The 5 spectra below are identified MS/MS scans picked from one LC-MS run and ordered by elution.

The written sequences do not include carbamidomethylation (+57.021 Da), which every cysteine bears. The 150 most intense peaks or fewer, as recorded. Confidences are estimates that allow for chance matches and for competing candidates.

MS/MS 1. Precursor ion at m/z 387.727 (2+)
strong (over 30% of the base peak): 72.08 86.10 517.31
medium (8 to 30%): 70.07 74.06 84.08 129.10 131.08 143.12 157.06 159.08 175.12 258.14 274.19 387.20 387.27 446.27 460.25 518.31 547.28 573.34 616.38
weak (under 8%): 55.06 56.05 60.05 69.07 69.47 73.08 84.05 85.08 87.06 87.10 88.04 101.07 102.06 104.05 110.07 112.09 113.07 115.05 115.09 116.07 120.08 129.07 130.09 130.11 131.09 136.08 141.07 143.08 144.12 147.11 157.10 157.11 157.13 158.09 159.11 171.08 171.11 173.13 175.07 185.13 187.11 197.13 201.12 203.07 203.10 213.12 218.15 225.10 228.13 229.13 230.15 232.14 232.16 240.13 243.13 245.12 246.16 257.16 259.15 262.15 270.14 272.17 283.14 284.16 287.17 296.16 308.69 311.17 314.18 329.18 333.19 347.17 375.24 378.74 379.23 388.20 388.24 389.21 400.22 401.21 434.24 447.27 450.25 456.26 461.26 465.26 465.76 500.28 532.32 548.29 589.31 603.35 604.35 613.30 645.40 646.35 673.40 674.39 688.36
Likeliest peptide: TGVAAISR (99%)
Theoretical neutral mass: 773.4396 Da
Measured neutral mass: 773.439 Da
Interpreted peaks: 72.08 imm(V), 86.10 imm(L/I), 517.31 y5, 175.12 y1, 159.08 b2, 446.27 y4, 74.06 a1, 129.10 GV-CO internal, 143.12 VA-CO internal, 258.14 b3, 131.08 a2, 616.38 y6, 518.31 y5 M+1, 171.11 VA internal, 375.24 y3, 60.05 imm(S), 673.40 y7, 157.13 AI-CO internal, 158.09 y1-NH3, 262.15 y2, 447.27 y4 M+1, 245.12 y2-NH3, 201.12 IS internal, 112.09 imm(R-NH3), 185.13 AI internal, 87.10 imm(L/I) M+1, 130.11 GV-CO internal M+1, 157.10 GV internal, 240.13 b3-H2O, 73.08 imm(V) M+1, 230.15 a3, 329.18 b4, 157.11 y1-H2O, 115.09 AA-CO internal, 143.08 AA internal, 400.22 b5, 141.07 b2-H2O, 144.12 VA-CO internal M+1, 308.69 y6++, 259.15 b3 M+1, 500.28 y5-NH3, 173.13 IS-CO internal, 311.17 b4-H2O
Apparently also in the isolation window: GAVSLDGR, charge 2, m/z 387.71; its peaks: 129.07 b2, 228.13 b3, 232.14 y2, 347.17 y3, 460.25 y4, 547.28 y5, 646.35 y6

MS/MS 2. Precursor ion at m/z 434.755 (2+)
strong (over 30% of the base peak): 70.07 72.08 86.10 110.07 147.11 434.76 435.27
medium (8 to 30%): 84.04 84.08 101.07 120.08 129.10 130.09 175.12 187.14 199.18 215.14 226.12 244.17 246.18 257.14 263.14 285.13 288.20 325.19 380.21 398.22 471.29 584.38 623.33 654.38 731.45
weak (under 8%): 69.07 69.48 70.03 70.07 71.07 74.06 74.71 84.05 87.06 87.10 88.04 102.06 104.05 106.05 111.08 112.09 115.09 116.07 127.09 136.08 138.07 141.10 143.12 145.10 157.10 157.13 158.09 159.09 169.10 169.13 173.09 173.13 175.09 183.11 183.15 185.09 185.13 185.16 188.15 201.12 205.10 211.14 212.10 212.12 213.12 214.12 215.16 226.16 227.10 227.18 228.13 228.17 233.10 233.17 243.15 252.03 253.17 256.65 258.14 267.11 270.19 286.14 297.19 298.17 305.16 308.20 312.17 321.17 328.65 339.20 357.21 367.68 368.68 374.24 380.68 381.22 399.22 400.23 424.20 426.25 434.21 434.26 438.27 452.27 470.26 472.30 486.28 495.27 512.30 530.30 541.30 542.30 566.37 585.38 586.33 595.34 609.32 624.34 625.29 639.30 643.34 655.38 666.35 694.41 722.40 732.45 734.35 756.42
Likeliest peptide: HFLPQVK (99%)
Theoretical neutral mass: 867.4967 Da
Measured neutral mass: 867.495 Da
Interpreted peaks: 110.07 imm(H), 86.10 imm(L/I), 434.76 precursor++, 72.08 imm(V), 147.11 y1, 70.07 imm(P), 471.29 y4, 285.13 b2, 129.10 y1-H2O, 398.22 b3, 130.09 y1-NH3, 257.14 a2, 84.08 imm(K-NH3), 380.21 b3-H2O, 84.04 imm(Q-NH3), 584.38 y5, 623.33 b5, 246.18 y2, 731.45 y6, 101.07 imm(Q), 226.12 PQ internal, 120.08 imm(F), 325.19 PQV internal, 399.22 b3 M+1, 312.17 b5++, 624.34 b5 M+1, 472.30 y4 M+1, 732.45 y6 M+1, 111.08 imm(H) M+1, 339.20 LPQ internal, 258.14 a2 M+1, 585.38 y5 M+1, 722.40 b6, 228.17 y2-H2O, 438.27 LPQV internal, 374.24 y3, 211.14 LP internal, 357.21 y3-NH3, 495.27 b4, 286.14 b2 M+1, 87.10 imm(L/I) M+1, 71.07 imm(P) M+1, 595.34 a5, 400.23 b3 M+2, 228.13 QV internal, 183.15 LP-CO internal

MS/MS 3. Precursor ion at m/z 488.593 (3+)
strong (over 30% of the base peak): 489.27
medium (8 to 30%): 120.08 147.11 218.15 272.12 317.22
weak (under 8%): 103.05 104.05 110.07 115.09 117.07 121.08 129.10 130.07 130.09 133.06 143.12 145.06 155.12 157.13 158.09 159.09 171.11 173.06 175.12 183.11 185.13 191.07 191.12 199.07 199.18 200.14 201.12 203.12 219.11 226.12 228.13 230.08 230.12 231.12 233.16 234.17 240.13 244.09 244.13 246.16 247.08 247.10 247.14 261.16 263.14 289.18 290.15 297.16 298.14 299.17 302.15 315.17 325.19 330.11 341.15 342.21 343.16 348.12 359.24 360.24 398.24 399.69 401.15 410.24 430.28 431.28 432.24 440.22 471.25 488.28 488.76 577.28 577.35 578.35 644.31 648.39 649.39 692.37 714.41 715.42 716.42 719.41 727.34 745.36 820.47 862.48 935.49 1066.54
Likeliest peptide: NLAVMDTAAFALAR (99%)
Theoretical neutral mass: 1462.7602 Da
Measured neutral mass: 1462.757 Da
Interpreted peaks: 120.08 imm(F), 200.14 a2, 577.35 y5, 430.28 y4, 648.39 y6, 359.24 y3, 228.13 b2, 299.17 b3, 175.12 y1, 398.24 b4, 719.41 y7, 246.16 y2, 649.39 y6 M+1, 244.13 TAA internal, 578.35 y5 M+1, 935.49 y9, 431.28 y4 M+1, 289.18 y5++, 820.47 y8, 121.08 imm(F) M+1, 330.11 MDT-H2O internal, 745.36 b7, 104.05 imm(M), 1066.54 y10, 342.21 y3-NH3, 290.15 AAF internal, 727.34 b7-H2O, 158.09 y1-NH3, 644.31 b6, 360.24 y3 M+1, 348.12 MDT internal, 226.12 TAA-H2O internal

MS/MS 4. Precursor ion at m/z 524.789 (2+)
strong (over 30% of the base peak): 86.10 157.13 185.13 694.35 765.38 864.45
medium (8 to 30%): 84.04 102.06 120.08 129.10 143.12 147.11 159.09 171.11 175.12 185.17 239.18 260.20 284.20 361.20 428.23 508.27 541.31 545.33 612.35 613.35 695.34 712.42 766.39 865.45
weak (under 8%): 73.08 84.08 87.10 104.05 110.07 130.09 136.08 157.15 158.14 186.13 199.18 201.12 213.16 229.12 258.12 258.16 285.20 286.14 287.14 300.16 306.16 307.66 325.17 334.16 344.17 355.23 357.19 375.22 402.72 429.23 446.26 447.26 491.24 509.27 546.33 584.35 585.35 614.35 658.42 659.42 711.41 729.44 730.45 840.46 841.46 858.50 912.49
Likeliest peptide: ALVAWFWR (99%)
Theoretical neutral mass: 1047.5654 Da
Measured neutral mass: 1047.563 Da
Interpreted peaks: 86.10 imm(L/I), 157.13 a2, 185.13 b2, 765.38 y5, 864.45 y6, 694.35 y4, 284.20 b3, 766.39 y5 M+1, 865.45 y6 M+1, 120.08 imm(F), 508.27 y3, 175.12 y1, 143.12 VA-CO internal, 171.11 VA internal, 185.17 LV-CO internal, 159.09 imm(W), 541.31 b5, 361.20 y2, 87.10 imm(L/I) M+1, 355.23 b4, 258.12 AW internal, 344.17 y2-NH3, 213.16 LV internal, 158.14 a2 M+1, 491.24 y3-NH3, 334.16 WF internal, 306.16 WF-CO internal, 186.13 b2 M+1, 357.19 VAW internal, 285.20 b3 M+1, 509.27 y3 M+1

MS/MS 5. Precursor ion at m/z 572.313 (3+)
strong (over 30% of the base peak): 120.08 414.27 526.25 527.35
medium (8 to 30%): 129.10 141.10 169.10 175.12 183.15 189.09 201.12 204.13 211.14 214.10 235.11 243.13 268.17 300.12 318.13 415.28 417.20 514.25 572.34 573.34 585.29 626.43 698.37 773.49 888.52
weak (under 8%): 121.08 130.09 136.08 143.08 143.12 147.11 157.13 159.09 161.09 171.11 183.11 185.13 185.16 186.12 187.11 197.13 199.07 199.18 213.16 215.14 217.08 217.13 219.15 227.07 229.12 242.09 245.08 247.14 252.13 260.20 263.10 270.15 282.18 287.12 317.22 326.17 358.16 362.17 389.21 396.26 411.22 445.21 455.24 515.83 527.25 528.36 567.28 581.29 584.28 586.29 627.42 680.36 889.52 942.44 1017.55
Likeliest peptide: TSEVPALEDFVLPIGK (99%)
Theoretical neutral mass: 1713.9189 Da
Measured neutral mass: 1713.917 Da
Interpreted peaks: 414.27 y4, 120.08 imm(F), 527.35 y5, 526.25 PALED internal, 204.13 y2, 626.43 y6, 888.52 y8, 318.13 b3, 415.28 y4 M+1, 300.12 b3-H2O, 169.10 PA internal, 585.29 b6, 417.20 b4, 183.15 LP-CO internal, 129.10 y1-H2O, 773.49 y7, 201.12 EV-CO internal, 235.11 DF-CO internal, 514.25 b5, 211.14 LP internal, 141.10 PA-CO internal, 698.37 b7, 268.17 VPA internal, 189.09 b2, 243.13 LE internal, 130.09 y1-NH3, 411.22 PALE internal, 889.52 y8 M+1, 263.10 DF internal, 586.29 b6 M+1, 247.14 FV internal, 528.36 y5 M+1, 161.09 a2, 186.12 y2-H2O, 215.14 LE-CO internal, 527.25 PALED internal M+1, 245.08 ED internal, 282.18 PAL internal, 199.07 SE-H2O internal, 362.17 DFV internal, 389.21 a4, 185.16 VL-CO internal, 143.12 IG-CO internal, 171.11 IG internal, 1017.55 y9, 317.22 y3, 121.08 imm(F) M+1, 567.28 b6-H2O, 219.15 FV-CO internal, 229.12 EV internal, 942.44 b9, 157.13 AL-CO internal, 185.13 AL internal, 147.11 y1, 680.36 b7-H2O, 187.11 y2-NH3, 326.17 EVP internal, 396.26 y4-H2O, 227.07 ED-H2O internal, 358.16 LED internal, 197.13 VP internal, 213.16 VL internal, 217.08 SE internal

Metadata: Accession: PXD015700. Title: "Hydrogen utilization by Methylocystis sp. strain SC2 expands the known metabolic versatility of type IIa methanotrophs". Taxonomy: Methylocystis hydrogenophila. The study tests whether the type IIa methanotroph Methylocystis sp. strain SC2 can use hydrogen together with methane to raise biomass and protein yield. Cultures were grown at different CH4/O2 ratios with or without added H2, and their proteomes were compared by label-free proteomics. The sample: strain: SC2; material: cells. Enzymatic digestion was performed using trypsin. The spectra were recorded on Q Exactive.